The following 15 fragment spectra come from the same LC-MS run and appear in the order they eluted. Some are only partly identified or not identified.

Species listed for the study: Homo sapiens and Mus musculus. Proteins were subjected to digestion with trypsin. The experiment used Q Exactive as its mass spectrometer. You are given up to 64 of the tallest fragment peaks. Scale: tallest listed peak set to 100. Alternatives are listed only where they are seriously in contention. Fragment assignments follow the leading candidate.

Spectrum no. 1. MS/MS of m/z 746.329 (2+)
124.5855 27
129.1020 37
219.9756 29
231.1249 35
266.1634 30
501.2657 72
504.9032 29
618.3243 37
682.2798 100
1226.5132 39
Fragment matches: 129.1020: y1-H2O; 266.1634: b2; 501.2657: y4; 682.2798: y11²⁺; 1226.5132: y10
Match: KHC[Carbamidomethyl]DDSFTPQEK
Match probability: 0.90
Modifications: carbamidomethylation on C3
Bond coverage: 3 of 11
Species: Homo sapiens

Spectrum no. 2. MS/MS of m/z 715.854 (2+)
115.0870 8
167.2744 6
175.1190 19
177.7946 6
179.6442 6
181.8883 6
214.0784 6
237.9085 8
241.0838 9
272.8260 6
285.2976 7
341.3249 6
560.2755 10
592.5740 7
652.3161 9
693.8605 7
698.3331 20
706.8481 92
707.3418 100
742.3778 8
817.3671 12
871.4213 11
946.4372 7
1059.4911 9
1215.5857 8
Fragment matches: 175.1190: y1; 560.2755: y4; 706.8481: precursor-H2O²⁺; 707.3418: precursor-NH3²⁺; 742.3778: b6; 817.3671: y6; 871.4213: b7; 946.4372: y7; 1059.4911: y8; 1215.5857: y9
Match: QSRLEQEEQQR
Match probability: 0.99
Modifications: none
Bond coverage: 7 of 10

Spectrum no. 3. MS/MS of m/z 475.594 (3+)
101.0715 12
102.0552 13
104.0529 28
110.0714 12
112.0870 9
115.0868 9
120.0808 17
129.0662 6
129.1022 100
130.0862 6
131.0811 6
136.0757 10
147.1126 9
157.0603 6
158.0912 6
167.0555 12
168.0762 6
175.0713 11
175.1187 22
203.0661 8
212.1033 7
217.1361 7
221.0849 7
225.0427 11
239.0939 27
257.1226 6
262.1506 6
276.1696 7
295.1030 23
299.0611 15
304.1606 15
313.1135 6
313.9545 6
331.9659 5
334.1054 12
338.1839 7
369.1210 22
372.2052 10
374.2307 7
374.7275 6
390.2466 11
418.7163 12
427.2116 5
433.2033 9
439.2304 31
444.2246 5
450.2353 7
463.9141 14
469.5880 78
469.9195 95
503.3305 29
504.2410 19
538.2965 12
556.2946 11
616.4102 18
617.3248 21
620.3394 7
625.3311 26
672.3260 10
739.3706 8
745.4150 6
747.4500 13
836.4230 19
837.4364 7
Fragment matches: 101.0715: a1; 112.0870: imm. R-NH3; 120.0808: imm. F; 136.0757: imm. Y; 158.0912: a2; 168.0762: b2-H2O; 175.1187: y1; 212.1033: internal PN; 276.1696: internal KF; 304.1606: y5-H2O²⁺; 338.1839: y2; 418.7163: y7²⁺; 439.2304: y3; 444.2246: b4-NH3; 469.5880: precursor-H2O³⁺; 469.9195: precursor-NH3³⁺; 538.2965: y4; 556.2946: y9²⁺; 617.3248: b11-NH3²⁺; 620.3394: y10²⁺; 625.3311: y5; 739.3706: y6; 836.4230: y7
Match: QGKFKPNSVTYR
Match probability: 0.99
Modifications: none
Bond coverage: 9 of 11
Probably mixed in: RKEEEVQQQKLAEER, charge 4, m/z 475.75; its peaks: 433.2033: y3; 504.2410: y4; 672.3260: b5; 745.4150: y6

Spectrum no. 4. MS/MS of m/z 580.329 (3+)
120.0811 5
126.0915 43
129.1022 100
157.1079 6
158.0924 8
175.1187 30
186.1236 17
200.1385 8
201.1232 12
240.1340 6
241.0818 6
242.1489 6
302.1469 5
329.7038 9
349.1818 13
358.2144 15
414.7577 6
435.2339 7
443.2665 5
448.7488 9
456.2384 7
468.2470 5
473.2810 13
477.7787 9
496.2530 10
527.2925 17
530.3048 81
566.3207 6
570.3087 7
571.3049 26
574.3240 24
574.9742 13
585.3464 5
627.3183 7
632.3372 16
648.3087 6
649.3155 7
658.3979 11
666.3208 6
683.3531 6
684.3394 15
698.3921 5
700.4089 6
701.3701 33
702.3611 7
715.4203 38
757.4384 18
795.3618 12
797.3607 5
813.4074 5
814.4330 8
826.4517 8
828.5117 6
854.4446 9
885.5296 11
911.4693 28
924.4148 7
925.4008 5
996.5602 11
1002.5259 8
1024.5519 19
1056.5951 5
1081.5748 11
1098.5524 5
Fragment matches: 157.1079: y1-H2O; 158.0924: y1-NH3; 175.1187: y1; 358.2144: y6²⁺; 414.7577: y7²⁺; 456.2384: b8²⁺; 574.3240: precursor-H2O³⁺; 698.3921: y6-NH3; 715.4203: y6; 828.5117: y7; 911.4693: b8; 996.5602: a9; 1024.5519: b9
Match: RGREVSPELLGWALR
Match probability: 0.60

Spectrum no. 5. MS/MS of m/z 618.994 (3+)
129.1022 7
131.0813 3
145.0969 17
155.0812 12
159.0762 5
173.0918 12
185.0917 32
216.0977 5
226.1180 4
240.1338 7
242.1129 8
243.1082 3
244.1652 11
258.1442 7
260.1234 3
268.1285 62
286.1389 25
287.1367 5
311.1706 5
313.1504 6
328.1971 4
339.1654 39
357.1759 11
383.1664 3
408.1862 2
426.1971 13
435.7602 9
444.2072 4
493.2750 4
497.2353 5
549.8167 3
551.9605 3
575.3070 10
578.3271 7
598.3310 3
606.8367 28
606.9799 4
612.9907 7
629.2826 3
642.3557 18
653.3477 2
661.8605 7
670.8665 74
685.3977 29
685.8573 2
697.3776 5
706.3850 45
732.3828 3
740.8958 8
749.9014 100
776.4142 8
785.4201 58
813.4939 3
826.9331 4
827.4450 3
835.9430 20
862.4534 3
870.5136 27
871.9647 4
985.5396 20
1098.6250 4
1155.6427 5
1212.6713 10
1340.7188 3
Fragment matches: 129.1022: y1-H2O; 131.0813: internal AS-CO; 145.0969: internal AT-CO; 155.0812: internal AT-H2O; 159.0762: internal AS; 173.0918: internal AT; 185.0917: b2; 216.0977: internal SAG; 242.1129: internal TAS-H2O; 243.1082: internal GAGG; 244.1652: y2; 258.1442: a3; 260.1234: internal TAS; 268.1285: b3-H2O; 286.1389: b3; 287.1367: internal ASAG; 339.1654: b4-H2O; 357.1759: b4; 426.1971: b5-H2O; 435.7602: y8²⁺; 444.2072: b5; 493.2750: y9²⁺; 497.2353: b6-H2O; 549.8167: y10²⁺; 578.3271: y11²⁺; 606.8367: y12²⁺; 612.9907: precursor-H2O³⁺; 642.3557: y13²⁺; 661.8605: y14-H2O²⁺; 670.8665: y14²⁺; 685.3977: y6; 697.3776: y15-H2O²⁺; 706.3850: y15²⁺; 740.8958: y16-H2O²⁺; 749.9014: y16²⁺; 776.4142: y17-H2O²⁺; 785.4201: y17²⁺; 813.4939: y7; 826.9331: y18-H2O²⁺; 835.9430: y18²⁺; 862.4534: y19-H2O²⁺; 870.5136: y8; 985.5396: y9; 1098.6250: y10; 1155.6427: y11; 1212.6713: y12; 1340.7188: y14
Match: [Acetyl]-AATASAGAGGIDGKPRTSPK
Match probability: 0.99
Modifications: acetylation on the N-terminus
Bond coverage: 14 of 19
Species: Homo sapiens

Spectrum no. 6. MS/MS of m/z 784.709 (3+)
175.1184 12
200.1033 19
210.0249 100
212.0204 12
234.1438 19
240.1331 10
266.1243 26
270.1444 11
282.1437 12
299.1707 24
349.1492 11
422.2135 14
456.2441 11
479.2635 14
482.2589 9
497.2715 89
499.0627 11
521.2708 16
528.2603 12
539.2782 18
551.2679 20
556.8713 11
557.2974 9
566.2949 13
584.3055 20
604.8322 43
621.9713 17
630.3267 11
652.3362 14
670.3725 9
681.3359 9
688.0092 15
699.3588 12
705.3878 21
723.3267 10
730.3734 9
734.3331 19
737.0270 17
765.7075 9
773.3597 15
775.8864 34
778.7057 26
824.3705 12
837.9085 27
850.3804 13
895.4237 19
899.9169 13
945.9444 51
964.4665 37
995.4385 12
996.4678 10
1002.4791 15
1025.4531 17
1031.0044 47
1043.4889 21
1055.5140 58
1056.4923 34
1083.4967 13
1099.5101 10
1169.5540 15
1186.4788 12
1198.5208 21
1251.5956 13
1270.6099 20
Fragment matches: 175.1184: y1; 349.1492: b4; 551.2679: y11²⁺; 705.3878: y7; 778.7057: precursor-H2O³⁺; 824.3705: b16²⁺; 837.9085: y16²⁺; 895.4237: y17²⁺; 945.9444: y18²⁺; 964.4665: y10; 1002.4791: y19²⁺; 1031.0044: y20²⁺; 1251.5956: b12
Match: GSFGLTDTRNTTHGSDSVVSASR
Match probability: 0.90
Modifications: none
Bond coverage: 9 of 22
Species: Homo sapiens
Probably mixed in: HQGVMVGMGQKDSYVGDEAQSK, charge 3, m/z 784.37; its peaks: 234.1438: y2; 266.1243: b2; 422.2135: b4; 734.3331: y7; 996.4678: y9; 1083.4967: y10; 1198.5208: y11

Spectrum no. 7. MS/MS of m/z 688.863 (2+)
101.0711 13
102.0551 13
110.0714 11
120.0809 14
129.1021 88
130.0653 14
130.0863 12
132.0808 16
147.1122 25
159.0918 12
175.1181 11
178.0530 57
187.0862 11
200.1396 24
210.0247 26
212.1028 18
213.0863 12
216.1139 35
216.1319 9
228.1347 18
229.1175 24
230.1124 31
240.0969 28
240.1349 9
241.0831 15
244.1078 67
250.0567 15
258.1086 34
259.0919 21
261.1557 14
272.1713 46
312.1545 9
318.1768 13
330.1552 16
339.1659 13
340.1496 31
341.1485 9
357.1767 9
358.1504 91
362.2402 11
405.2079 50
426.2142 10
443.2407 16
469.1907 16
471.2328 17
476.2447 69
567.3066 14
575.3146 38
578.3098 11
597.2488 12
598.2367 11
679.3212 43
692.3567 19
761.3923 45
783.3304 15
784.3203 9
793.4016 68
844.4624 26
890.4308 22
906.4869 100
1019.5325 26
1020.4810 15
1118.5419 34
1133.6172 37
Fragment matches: 102.0551: imm. E; 129.1021: y1-H2O; 130.0863: y1-NH3; 147.1122: y1; 159.0918: imm. W; 216.1139: a2; 216.1319: y2-H2O; 244.1078: b2; 330.1552: a3; 358.1504: b3; 362.2402: y3; 443.2407: a4; 471.2328: b4; 567.3066: y10²⁺; 578.3098: y5; 692.3567: y6; 793.4016: y7; 906.4869: y8; 1133.6172: y10
Match: GWNILTNSEKSK
Match probability: 0.99
Modifications: none
Bond coverage: 8 of 11
Probably mixed in: QEVEEWVASGNK, charge 2, m/z 688.33; its peaks: 258.1086: b2; 261.1557: y2; 318.1768: y3; 357.1767: b3; 405.2079: y4; 476.2447: y5; 575.3146: y6; 761.3923: y7; 890.4308: y8; 1118.5419: y10

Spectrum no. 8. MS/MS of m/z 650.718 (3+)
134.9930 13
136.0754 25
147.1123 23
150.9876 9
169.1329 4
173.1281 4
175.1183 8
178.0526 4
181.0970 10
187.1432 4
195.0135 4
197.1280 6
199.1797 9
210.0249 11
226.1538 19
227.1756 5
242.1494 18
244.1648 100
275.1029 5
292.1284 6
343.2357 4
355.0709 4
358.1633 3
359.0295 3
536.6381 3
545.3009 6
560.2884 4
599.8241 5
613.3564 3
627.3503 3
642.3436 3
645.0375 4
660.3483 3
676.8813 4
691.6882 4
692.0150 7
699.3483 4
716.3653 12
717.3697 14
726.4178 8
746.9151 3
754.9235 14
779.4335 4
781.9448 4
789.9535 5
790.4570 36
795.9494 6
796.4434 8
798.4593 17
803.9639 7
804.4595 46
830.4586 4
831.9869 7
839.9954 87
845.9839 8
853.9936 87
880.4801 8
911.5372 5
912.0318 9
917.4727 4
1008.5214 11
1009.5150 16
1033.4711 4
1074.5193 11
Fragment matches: 147.1123: y1; 169.1329: internal VP-CO; 197.1280: internal VP; 199.1797: internal LL-CO; 226.1538: y2-H2O; 227.1756: internal LL; 242.1494: b3; 244.1648: y2; 343.2357: y3; 645.0375: precursor-NH3³⁺; 726.4178: b13²⁺; 754.9235: b14²⁺; 795.9494: b15-NH3²⁺; 798.4593: y14²⁺; 804.4595: b15²⁺; 853.9936: b16²⁺; 911.5372: y16²⁺; 912.0318: y16²⁺ isotope
Match: AGLLPNHRPRLPEGVVPK
Match probability: 0.99
Modifications: none
Bond coverage: 8 of 17
Species: Homo sapiens

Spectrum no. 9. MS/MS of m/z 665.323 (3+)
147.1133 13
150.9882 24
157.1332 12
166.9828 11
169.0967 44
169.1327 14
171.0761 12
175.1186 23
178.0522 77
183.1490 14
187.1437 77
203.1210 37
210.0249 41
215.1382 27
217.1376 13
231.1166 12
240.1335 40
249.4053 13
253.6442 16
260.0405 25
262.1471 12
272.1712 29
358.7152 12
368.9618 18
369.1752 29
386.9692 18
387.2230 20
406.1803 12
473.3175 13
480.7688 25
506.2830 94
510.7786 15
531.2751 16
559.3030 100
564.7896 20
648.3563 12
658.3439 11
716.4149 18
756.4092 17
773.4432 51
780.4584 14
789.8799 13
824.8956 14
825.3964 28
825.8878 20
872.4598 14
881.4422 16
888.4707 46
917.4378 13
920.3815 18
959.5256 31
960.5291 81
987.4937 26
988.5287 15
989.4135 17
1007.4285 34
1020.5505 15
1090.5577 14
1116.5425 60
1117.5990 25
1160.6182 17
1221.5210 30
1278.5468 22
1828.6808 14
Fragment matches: 175.1186: y1; 253.6442: y4²⁺; 272.1712: y2; 358.7152: y6²⁺; 369.1752: internal VDGP; 387.2230: y7²⁺; 506.2830: y4; 716.4149: y6; 756.4092: y7-NH3; 773.4432: y7; 888.4707: y8; 920.3815: b8; 989.4135: b9-H2O; 1007.4285: b9; 1221.5210: b11; 1278.5468: b12
Match: DMPRSEFGSVDGPLPHPR
Match probability: 0.90
Modifications: none
Bond coverage: 8 of 17
Species: Homo sapiens

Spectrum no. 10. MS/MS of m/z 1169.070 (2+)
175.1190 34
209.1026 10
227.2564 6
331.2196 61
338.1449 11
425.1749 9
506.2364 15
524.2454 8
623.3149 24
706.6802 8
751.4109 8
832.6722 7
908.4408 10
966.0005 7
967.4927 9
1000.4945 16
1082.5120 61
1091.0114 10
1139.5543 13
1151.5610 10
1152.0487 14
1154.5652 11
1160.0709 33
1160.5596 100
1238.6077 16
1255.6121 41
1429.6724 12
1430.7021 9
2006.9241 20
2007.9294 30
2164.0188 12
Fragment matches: 175.1190: y1; 209.1026: b2; 331.2196: y2; 338.1449: b3; 425.1749: b4; 506.2364: b5-H2O; 524.2454: b5; 623.3149: b6; 751.4109: b7; 908.4408: y7; 967.4927: b9; 1000.4945: y17²⁺; 1082.5120: b10; 1160.0709: precursor-H2O²⁺; 1160.5596: precursor-NH3²⁺; 1238.6077: y10-NH3; 1255.6121: y10; 2006.9241: b18; 2007.9294: b18 isotope
Match: AHESVVKSEDFSLPAYMDRR
Match probability: 0.99
Modifications: none
Bond coverage: 11 of 19
Species: Homo sapiens

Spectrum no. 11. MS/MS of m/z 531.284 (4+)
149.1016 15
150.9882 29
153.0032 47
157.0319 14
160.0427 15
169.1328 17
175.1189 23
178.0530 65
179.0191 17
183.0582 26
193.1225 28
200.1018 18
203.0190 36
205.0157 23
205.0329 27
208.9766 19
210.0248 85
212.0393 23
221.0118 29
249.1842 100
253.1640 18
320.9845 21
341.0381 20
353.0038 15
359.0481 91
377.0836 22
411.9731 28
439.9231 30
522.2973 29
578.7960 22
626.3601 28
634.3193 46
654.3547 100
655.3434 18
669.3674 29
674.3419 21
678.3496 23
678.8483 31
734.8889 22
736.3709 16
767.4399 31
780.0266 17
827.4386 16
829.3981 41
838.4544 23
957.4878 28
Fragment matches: 175.1189: y1; 253.1640: b2-NH3; 522.2973: y4; 578.7960: y9²⁺; 626.3601: a6; 634.3193: y10-NH3²⁺; 654.3547: b6; 669.3674: y5; 678.3496: y11²⁺; 678.8483: y11²⁺ isotope; 734.8889: y12²⁺; 767.4399: b7; 827.4386: b15-H2O²⁺; 829.3981: y6; 957.4878: y7
Match: LRPESALAQAQKC[Carbamidomethyl]FALYR
Match probability: 0.90
Modifications: carbamidomethylation on C13
Bond coverage: 8 of 17
Species: Homo sapiens

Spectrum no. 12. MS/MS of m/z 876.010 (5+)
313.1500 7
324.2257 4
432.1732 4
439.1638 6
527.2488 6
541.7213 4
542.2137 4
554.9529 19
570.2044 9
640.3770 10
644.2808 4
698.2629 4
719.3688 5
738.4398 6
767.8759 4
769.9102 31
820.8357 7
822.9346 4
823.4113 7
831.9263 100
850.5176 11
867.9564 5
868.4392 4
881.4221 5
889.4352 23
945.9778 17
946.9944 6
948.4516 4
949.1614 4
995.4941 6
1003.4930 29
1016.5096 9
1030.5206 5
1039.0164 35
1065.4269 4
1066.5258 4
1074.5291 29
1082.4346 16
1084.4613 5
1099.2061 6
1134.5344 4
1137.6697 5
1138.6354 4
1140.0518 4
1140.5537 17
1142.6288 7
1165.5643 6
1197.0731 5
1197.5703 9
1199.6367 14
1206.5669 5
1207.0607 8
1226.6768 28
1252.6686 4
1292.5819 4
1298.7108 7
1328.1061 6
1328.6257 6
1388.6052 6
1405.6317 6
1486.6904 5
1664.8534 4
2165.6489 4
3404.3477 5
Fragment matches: 324.2257: internal PLL; 432.1732: internal STQD; 439.1638: b4; 542.2137: a5; 554.9529: y14³⁺; 570.2044: b5; 698.2629: b6; 719.3688: y12²⁺; 738.4398: y6; 823.4113: y14-NH3²⁺; 831.9263: y14²⁺; 889.4352: y15²⁺; 945.9778: y16²⁺; 1003.4930: y17²⁺; 1039.0164: y18²⁺; 1065.4269: b9-NH3; 1066.5258: y28³⁺; 1074.5291: y19²⁺; 1082.4346: b9; 1140.0518: y20²⁺; 1197.0731: y21²⁺; 1197.5703: y21²⁺ isotope; 1252.6686: y10; 1292.5819: b11; 1328.1061: y23²⁺
Match: GSMYMQQQQPLLSTQDFNMAADIDPQNADVYHHRGQLK
Match probability: 0.90
Modifications: none
Bond coverage: 18 of 37
Species: Homo sapiens

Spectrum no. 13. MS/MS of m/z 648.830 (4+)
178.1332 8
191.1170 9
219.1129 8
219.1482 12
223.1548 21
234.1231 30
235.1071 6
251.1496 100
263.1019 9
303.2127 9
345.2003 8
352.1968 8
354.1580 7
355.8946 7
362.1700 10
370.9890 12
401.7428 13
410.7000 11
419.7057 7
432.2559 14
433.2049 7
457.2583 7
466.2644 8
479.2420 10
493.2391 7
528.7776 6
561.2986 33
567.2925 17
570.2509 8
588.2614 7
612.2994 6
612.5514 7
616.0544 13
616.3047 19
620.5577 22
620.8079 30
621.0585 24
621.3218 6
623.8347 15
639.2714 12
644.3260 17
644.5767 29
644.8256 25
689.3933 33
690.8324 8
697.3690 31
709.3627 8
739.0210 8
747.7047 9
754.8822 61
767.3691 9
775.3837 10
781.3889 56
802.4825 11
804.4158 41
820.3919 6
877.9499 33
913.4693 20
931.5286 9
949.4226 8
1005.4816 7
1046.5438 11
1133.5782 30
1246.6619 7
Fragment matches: 401.7428: y7²⁺; 457.2583: y8-H2O²⁺; 466.2644: y8²⁺; 620.5577: y21⁴⁺; 620.8079: y21⁴⁺ isotope; 621.0585: y21⁴⁺ 2nd isotope; 644.3260: precursor-H2O⁴⁺; 644.5767: precursor-NH3⁴⁺; 644.8256: precursor-NH3⁴⁺ isotope; 709.3627: y12²⁺; 802.4825: y7; 804.4158: b7; 931.5286: y8; 1046.5438: b9
Match: LAM[Oxidation]SKKEELEEELDEAVERSLK
Match probability: 0.60

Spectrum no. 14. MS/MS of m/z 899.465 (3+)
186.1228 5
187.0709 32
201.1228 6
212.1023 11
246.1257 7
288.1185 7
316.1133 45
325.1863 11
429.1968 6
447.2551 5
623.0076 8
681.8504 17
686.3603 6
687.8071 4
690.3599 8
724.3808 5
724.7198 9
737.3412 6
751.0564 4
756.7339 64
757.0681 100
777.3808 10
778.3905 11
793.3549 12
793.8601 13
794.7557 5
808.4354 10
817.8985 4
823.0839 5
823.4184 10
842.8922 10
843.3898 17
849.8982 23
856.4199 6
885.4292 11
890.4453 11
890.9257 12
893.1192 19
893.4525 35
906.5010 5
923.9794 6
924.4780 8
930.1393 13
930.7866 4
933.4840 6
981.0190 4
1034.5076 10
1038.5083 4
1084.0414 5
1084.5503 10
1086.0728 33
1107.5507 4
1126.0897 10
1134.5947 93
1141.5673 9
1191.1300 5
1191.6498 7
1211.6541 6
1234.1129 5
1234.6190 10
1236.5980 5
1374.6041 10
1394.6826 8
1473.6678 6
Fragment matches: 187.0709: b2; 288.1185: a3; 316.1133: b3; 325.1863: internal PNI; 429.1968: b4; 681.8504: y11²⁺; 737.3412: b7; 808.4354: y7; 893.4525: precursor-H2O³⁺; 923.9794: y15²⁺; 924.4780: y15²⁺ isotope; 1086.0728: y18²⁺; 1126.0897: y19-NH3²⁺; 1134.5947: y19²⁺; 1191.1300: y20²⁺
Match: [Acetyl]-SGELPPNINIKEPRWDQSTFIGR
Match probability: 0.90
Modifications: acetylation on the N-terminus
Bond coverage: 8 of 22
Species: Homo sapiens

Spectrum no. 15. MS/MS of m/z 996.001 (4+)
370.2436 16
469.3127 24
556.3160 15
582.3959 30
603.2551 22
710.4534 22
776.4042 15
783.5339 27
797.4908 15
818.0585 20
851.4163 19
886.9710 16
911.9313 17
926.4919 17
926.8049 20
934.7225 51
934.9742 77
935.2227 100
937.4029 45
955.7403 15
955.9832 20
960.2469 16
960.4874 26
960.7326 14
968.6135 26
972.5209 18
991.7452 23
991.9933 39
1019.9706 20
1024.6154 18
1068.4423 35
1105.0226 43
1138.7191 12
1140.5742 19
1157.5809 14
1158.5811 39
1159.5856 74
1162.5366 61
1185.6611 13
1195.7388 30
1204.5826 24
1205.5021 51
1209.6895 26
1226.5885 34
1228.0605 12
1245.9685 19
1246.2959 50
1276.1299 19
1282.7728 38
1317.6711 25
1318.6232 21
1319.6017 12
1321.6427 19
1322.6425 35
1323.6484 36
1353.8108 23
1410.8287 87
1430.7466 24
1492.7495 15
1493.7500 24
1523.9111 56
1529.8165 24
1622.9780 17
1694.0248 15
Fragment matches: 603.2551: y11²⁺; 818.0585: y22³⁺; 886.9710: b17²⁺; 911.9313: y16²⁺; 934.7225: y34⁴⁺; 934.9742: y34⁴⁺ isotope; 935.2227: y34⁴⁺ 2nd isotope; 937.4029: y9; 991.7452: precursor-NH3⁴⁺; 991.9933: precursor-NH3⁴⁺ isotope; 1019.9706: y18²⁺; 1068.4423: y10; 1105.0226: y20²⁺; 1140.5742: b32³⁺; 1162.5366: y21²⁺; 1204.5826: b12; 1205.5021: y11; 1226.5885: y22²⁺; 1245.9685: y34³⁺; 1246.2959: y34³⁺ isotope; 1276.1299: y23²⁺; 1317.6711: b13; 1323.6484: y24-H2O²⁺; 1430.7466: b14; 1529.8165: b15
Match: GSTPYGGVKLEDLIVKDGLTDVYNKIHMGSC[Carbamidomethyl]AENTAK
Match probability: 0.90
Modifications: carbamidomethylation on C31
Bond coverage: 13 of 36
Species: Homo sapiens